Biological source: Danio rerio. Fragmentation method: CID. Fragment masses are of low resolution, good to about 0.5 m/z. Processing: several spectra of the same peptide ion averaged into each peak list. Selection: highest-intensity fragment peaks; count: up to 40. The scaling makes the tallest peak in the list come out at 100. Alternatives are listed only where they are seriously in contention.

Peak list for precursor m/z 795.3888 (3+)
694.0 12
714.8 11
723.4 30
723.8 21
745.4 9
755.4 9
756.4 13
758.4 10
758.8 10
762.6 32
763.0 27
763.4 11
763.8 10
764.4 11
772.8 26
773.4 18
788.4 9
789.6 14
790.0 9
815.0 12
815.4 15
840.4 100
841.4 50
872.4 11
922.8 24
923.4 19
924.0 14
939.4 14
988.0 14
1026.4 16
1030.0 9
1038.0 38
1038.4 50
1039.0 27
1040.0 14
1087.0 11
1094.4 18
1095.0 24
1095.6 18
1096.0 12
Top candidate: VPITETDIEFYHVPTHGDASR (0.99)
PTMs: none
Theoretical neutral mass: 2383.1444 Da
Order not fixed by the main ion series: P2-I3, T4-D7, F10-H12, P14-D18, A19-R21
Annotation: y8 (840.4), y9 (939.4), y12++ (694.0), y13++ (758.4), y14++ (815.0), y18++ (1038.4), y20+++ (762.6), b7 (756.4), b12++ (723.4), b13++ (772.8), b18++ (1026.4), y15++ or b15++ (872.4), precursor-H2O+++ (789.6), y8 M+1 (841.4)